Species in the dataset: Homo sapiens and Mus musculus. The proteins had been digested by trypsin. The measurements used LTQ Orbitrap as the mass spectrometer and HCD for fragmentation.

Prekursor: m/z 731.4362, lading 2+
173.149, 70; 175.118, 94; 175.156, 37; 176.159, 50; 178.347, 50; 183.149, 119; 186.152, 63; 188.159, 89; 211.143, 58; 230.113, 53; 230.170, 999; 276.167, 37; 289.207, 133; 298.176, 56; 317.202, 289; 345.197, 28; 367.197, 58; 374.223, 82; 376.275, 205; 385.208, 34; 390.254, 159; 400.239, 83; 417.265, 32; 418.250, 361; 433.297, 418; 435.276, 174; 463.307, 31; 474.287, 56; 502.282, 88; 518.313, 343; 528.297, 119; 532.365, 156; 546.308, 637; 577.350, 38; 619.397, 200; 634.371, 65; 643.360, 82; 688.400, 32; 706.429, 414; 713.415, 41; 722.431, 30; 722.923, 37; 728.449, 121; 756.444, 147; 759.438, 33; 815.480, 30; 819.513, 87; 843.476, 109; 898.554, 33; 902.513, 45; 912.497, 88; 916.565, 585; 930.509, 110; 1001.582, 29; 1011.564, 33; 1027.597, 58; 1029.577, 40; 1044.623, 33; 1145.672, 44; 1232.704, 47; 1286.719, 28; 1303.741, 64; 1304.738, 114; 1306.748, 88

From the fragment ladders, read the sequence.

The neutral mass is 1460.858 Da for the 2+ precursor at m/z 731.4362.

y series read C-terminus first; origin at water plus a proton (19.018):
y1 376.275: +357.257 = K(+229.16)
y2 433.297: +57.022 = G
y3 532.365: +99.068 = V
y4 619.397: +87.032 = S
y5 706.429: +87.032 = S
y6 819.513: +113.084 = L/I
y7 916.565: +97.052 = P
y8 1044.623: +128.058 = Q
y9 1145.672: +101.049 = T
Gap from the last y ion to MH+: 316.19 = S with the terminal +229.16

Start at 1.007 (a proton) and follow the b series from the N-terminus:
b1 317.202: +316.195 = S with the terminal +229.16
b2 418.250: +101.048 = T
b3 546.308: +128.058 = Q
b4 643.360: +97.052 = P
b5 756.444: +113.084 = L/I
b6 843.476: +87.032 = S
b7 930.509: +87.033 = S
b8 1029.577: +99.068 = V
Going from the last b ion to the whole peptide (MH+ minus water): 414.28 = possibly G + K(+229.16) (order not shown)

The spectrum matches (tmt)-STQPISSVGK(tmt), whose calculated mass is 1460.860 Da. These steps cannot tell L from I.

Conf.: 99%
Peak annotations:
183.149: internal PI-CO
211.143: internal PI
230.113: internal TQ
230.170: tag ion
289.207: a1
298.176: internal PIS
317.202: b1
376.275: y1
385.208: internal PISS
390.254: a2
400.239: b2-H2O
418.250: b2
433.297: y2
518.313: a3
528.297: b3-H2O
532.365: y3
546.308: b3
619.397: y4
643.360: b4
706.429: y5
722.431: parent-H2O^2+
722.923: parent-NH3^2+
728.449: a5
756.444: b5
815.480: a6
819.513: y6
843.476: b6
898.554: y7-H2O
902.513: a7
912.497: b7-H2O
916.565: y7
930.509: b7
1001.582: a8
1011.564: b8-H2O
1027.597: y8-NH3
1029.577: b8
1044.623: y8
1145.672: y9